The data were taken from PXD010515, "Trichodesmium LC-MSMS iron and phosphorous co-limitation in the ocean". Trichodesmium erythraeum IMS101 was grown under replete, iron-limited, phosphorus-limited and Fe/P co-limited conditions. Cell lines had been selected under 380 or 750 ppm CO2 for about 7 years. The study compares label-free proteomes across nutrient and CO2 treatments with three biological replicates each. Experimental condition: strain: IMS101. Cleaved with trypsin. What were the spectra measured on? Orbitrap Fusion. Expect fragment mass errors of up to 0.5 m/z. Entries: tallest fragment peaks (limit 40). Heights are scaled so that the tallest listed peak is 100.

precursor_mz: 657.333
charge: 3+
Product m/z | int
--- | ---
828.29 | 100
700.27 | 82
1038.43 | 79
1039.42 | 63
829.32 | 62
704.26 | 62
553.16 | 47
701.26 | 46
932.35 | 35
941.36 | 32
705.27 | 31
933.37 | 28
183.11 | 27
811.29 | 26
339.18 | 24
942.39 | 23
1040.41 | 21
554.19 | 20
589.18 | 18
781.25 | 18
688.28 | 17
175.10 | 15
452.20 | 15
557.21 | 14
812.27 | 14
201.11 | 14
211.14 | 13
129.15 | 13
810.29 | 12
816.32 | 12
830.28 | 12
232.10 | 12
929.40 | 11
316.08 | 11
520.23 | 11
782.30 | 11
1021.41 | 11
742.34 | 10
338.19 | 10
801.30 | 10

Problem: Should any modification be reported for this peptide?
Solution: None.

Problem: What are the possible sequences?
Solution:
  LKAEDFPMPLQFTNYR 99%

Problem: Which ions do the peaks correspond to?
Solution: y1 at 175.10; y2 at 338.19; y3 at 452.20; y8++ at 520.23; y4 at 553.16; y4 iso1 at 554.19; b5 at 557.21; y5 at 700.27; y5 iso1 at 701.26; b6 at 704.26; b6 iso1 at 705.27; b7 at 801.30; y6-H2O at 810.29; y6-NH3 at 811.29; y6-NH3 iso1 at 812.27; y6 at 828.29; y15++ at 929.40; b8 at 932.35; y7 at 941.36; y7 iso1 at 942.39; y8-NH3 at 1021.41; y8 at 1038.43; y8 iso1 at 1039.42

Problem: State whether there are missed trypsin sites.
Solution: Missed after K2; count 1.

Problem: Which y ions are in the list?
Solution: y1, y2, y3, y4, y5, y6, y7, y8 and y15.

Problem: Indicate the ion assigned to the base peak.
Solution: At m/z 828.29: y6, corresponding to the last 6 residues (QFTNYR), charge 1+.